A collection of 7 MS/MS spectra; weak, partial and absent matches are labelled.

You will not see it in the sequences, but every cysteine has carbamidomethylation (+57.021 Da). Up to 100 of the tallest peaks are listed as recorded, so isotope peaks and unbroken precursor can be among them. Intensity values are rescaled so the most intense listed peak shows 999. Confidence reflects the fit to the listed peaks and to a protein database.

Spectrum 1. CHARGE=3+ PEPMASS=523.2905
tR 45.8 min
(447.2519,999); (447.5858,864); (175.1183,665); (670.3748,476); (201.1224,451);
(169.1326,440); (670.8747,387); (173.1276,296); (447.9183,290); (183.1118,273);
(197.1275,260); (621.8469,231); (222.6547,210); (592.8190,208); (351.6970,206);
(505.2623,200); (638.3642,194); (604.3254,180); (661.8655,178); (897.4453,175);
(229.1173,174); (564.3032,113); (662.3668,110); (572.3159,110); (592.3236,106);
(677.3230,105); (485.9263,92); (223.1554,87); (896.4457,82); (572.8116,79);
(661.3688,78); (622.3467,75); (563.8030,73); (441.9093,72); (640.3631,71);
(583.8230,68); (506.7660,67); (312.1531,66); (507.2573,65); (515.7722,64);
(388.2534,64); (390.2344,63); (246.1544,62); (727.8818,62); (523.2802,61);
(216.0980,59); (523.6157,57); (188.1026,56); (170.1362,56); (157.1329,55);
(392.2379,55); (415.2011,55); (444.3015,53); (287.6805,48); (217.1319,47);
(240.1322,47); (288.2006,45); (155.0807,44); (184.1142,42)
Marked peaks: nothing assigned
Peptide candidates: not identified

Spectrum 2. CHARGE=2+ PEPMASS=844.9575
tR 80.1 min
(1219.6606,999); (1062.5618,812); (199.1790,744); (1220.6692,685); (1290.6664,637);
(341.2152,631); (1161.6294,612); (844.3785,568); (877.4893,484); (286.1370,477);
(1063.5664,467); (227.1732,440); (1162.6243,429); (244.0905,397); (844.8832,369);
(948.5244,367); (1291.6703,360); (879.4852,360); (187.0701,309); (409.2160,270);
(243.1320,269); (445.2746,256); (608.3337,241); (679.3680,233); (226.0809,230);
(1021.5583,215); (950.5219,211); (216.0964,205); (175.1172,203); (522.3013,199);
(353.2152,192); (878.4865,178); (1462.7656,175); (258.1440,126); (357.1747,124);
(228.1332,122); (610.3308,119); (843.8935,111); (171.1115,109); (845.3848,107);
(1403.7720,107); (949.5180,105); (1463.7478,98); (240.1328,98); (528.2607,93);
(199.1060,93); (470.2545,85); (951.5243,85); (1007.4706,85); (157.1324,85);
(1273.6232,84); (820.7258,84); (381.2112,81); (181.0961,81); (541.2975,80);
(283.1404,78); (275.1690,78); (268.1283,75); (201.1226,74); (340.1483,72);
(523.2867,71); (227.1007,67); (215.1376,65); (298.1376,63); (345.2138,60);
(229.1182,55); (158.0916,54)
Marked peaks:
* 275.17 = y2 +QK
* 445.27 = y4 +GL
* 608.33 = y5 +Y
* 679.37 = y6 +A
* 879.49 = y8 +SL
* 950.52 = y9 +A
* 1021.56 = y10 +A
* 1219.66 = y12 +PT
* 610.33 = y12^2+
* 227.17 = b2 +II
* 341.22 = b3 +N
* 470.25 = b4 +E
* 258.14 = y2-NH3
* 199.18 = a2
* 357.17 = int(INE)
* 951.52 = y9 13C
* 1220.67 = y12 13C
Peptide candidates:
1) IINEPTAASLAYGLQK [firm]
Elemental formula: C76H125N19O24
Share of listed intensity explained: 35%

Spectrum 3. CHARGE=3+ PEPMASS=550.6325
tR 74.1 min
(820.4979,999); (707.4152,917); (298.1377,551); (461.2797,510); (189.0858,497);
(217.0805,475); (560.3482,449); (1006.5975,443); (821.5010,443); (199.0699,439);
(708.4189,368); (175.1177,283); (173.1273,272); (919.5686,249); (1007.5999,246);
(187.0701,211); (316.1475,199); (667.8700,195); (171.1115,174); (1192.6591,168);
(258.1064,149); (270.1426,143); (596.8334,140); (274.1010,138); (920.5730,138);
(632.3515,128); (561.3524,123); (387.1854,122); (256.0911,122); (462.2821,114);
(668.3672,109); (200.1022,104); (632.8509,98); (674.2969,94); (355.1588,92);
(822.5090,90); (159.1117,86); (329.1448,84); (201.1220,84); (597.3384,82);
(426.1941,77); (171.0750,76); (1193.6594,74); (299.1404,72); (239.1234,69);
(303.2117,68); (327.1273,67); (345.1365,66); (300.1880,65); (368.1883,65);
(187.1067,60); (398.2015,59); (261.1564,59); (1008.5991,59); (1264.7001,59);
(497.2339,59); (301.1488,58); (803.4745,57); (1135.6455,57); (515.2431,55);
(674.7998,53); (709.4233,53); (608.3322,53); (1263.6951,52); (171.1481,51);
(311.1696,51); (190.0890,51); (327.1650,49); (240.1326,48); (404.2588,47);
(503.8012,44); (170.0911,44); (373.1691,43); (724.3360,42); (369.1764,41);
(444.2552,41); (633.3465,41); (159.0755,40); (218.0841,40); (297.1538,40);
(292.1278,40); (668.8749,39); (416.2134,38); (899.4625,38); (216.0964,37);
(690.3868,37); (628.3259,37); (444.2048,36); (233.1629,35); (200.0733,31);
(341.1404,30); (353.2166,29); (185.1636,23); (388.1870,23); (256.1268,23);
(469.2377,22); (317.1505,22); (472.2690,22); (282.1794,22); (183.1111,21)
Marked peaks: nothing assigned
Peptide candidates: unknown

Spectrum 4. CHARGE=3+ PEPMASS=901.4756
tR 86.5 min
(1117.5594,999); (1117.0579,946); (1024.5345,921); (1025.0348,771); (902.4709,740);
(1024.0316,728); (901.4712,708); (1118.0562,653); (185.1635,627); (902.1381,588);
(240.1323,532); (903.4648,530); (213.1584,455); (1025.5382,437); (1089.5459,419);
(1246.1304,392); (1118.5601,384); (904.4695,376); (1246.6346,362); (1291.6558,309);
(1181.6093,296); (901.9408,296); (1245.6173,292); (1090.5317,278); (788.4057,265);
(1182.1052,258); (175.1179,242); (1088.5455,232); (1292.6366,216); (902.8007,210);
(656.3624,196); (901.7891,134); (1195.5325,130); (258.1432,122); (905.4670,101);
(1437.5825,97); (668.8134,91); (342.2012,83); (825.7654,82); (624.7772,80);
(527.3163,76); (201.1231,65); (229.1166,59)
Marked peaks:
* 175.12 = y1 +R
* 1024.03 = y20^2+
* 1088.55 = y21^2+ +E
* 1117.06 = y22^2+ +G
* 1245.62 = y24^2+ +EK
* 213.16 = b2 +LV
* 342.20 = b3 +E
* 527.32 = b5 +KG
* 656.36 = b6 +E
* 788.41 = y7-H2O
* 185.16 = a2
* 901.47 = p^3+
* 201.12 = int(SI)
* 229.12 = int(VE)
* 240.13 = int(EK-H2O)
* 258.14 = int(EK)
* 1024.53 = y20^2+ 13C
* 1025.03 = y20^2+ 13C2
* 1025.54 = y20^2+ 13C3
* 1117.56 = y22^2+ 13C
* 1118.06 = y22^2+ 13C2
* 1118.56 = y22^2+ 13C3
Peptide candidates:
1) LVEKGEPVGVIAAQSIGEPGTQLTMR plus a sodium ion in place of a proton (+21.982 Da), site not determined [tentative]

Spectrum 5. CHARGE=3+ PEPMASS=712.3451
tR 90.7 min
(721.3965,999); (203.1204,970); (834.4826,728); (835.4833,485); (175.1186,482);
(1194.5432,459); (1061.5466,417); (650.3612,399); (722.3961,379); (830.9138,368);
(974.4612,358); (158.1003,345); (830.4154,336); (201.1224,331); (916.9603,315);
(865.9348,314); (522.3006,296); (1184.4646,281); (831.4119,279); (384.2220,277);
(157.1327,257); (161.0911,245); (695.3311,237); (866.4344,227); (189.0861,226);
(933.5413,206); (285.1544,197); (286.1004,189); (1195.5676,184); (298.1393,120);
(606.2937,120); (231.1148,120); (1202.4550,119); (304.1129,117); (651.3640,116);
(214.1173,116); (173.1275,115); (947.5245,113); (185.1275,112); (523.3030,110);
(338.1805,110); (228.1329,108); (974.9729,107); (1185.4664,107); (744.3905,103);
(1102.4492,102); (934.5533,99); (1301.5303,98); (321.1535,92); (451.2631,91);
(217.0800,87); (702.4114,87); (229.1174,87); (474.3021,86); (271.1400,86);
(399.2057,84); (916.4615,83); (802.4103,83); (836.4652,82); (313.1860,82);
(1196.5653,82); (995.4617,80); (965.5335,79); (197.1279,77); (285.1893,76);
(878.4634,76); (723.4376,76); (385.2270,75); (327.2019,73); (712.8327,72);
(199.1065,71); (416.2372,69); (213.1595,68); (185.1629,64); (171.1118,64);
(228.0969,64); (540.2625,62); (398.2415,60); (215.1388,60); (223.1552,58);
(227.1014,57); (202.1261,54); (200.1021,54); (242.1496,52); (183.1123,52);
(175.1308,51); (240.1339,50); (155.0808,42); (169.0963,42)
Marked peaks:
* 175.12 = y1 +R
* 338.18 = y2 +Y
* 451.26 = y3 +I
* 522.30 = y4 +A
* 650.36 = y5 +Q
* 721.40 = y6 +A
* 834.48 = y7 +L
* 933.54 = y8 +V
* 830.42 = y16^2+
* 865.93 = y17^2+ +A
* 916.46 = y18^2+ +T
* 189.09 = b2 +TS
* 304.11 = b3 +D
* 1202.46 = b13
* 1301.53 = b14 +V
* 321.15 = y2-NH3
* 286.10 = b3-H2O
* 1184.46 = b13-H2O
* 161.09 = a2
* 157.13 = int(LA-CO)
* 173.13 = int(TV-CO)
* 183.11 = int(TV-H2O)
* 185.13 = int(LA)
* 185.16 = int(VL-CO)
* 200.10 = int(AQ)
* 201.12 = int(TV)
* 213.16 = int(VL)
* 217.08 = int(DT)
* 271.14 = int(AQA)
* 313.19 = int(LAQ)
* 384.22 = int(LAQA)
* 202.13 = int(TV) 13C
* 385.23 = int(LAQA) 13C
* 523.30 = y4 13C
* 651.36 = y5 13C
* 722.40 = y6 13C
* 830.91 = y16^2+ 13C
* 831.41 = y16^2+ 13C2
* 835.48 = y7 13C
* 866.43 = y17^2+ 13C
* 1185.47 = b13-H2O 13C
Peptide candidates:
1) TSDTAGDGTTTATVLAQAIYR, carrying a sodium ion in place of a proton (+21.982 Da) at an undetermined site [good]

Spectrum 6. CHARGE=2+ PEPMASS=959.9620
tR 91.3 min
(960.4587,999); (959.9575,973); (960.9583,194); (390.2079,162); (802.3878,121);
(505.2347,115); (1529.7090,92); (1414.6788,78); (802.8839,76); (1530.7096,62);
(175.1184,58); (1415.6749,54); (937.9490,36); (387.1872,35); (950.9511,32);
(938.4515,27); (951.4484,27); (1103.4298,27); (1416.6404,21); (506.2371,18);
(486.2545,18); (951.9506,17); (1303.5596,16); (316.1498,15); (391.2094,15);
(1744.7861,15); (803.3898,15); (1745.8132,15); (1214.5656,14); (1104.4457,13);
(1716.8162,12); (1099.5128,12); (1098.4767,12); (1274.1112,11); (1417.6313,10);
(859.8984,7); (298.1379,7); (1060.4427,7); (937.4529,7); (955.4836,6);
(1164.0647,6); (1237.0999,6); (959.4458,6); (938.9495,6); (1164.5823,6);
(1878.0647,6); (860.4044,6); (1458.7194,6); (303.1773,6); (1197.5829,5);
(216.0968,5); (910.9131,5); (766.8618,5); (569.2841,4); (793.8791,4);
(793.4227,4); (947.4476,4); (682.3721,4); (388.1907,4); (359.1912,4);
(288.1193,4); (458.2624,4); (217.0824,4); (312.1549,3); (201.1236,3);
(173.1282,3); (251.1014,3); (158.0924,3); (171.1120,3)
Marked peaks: nothing assigned
Peptide candidates: none found

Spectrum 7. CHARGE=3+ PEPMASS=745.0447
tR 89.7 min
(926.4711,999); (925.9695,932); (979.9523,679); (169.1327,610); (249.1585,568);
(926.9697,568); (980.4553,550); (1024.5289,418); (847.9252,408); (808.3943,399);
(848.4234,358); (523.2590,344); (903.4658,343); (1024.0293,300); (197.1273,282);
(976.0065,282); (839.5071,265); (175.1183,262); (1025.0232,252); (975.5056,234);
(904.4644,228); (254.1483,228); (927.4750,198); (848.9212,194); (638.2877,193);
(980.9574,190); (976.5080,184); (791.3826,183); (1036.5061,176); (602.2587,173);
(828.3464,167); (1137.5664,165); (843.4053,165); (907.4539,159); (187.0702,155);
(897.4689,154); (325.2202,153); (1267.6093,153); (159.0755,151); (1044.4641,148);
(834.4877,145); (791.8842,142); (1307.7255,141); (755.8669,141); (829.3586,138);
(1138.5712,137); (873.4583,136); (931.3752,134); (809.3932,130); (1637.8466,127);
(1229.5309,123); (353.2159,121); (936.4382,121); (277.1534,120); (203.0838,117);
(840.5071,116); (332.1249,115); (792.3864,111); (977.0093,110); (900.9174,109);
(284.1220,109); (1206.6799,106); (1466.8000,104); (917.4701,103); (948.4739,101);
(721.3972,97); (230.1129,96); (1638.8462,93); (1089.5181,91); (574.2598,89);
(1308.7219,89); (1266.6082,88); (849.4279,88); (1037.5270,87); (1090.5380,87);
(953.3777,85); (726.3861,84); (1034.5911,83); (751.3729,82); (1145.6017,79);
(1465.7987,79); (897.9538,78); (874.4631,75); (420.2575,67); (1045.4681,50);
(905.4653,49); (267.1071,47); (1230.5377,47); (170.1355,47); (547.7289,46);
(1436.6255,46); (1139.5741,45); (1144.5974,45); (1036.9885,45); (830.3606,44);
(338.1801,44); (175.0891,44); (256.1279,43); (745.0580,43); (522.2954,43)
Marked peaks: nothing assigned
Peptide candidates: unassigned

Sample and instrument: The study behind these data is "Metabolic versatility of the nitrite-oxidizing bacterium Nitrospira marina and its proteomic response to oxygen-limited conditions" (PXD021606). organism=Nitrospira marina Nb-295. The digest was prepared with trypsin. The experiment used Q Exactive as its mass spectrometer.